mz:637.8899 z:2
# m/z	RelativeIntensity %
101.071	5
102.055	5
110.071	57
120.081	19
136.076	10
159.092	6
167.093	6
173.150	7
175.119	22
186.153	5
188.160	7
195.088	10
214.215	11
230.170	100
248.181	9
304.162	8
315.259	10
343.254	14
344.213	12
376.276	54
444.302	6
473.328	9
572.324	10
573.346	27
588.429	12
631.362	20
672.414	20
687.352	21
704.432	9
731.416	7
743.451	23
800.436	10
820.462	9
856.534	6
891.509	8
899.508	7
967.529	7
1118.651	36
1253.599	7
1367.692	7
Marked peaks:
y(1) +K(+229.16): 376.276
y(3) +LV: 588.429
b(1) +(+229.16)-N: 344.213
b(3) +LD: 572.324
b(4) +D: 687.352
b(5) +L: 800.436
b(6) +V: 899.508
tag ion: 230.170
Ranked matches: {"(+229.16)-NLDDLVK(+229.16)": "about even", "(+229.16)-NIDDLVK(+229.16)": "less likely"}
Neutral mass: 1273.765 Da

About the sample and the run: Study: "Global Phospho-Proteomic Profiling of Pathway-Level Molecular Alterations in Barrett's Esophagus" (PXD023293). Origin (species): Homo sapiens. Conditions of this sample: material: esophageal biopsy; multiplexed: Barrett's esophagus, paired adjacent normal and non-Barrett's control biopsies. Proteins were subjected to digestion with trypsin. Measurements were performed with Q Exactive HF-X as the instrument. Fragment peaks have been charge-reduced to 1+ wherever their charge could be determined.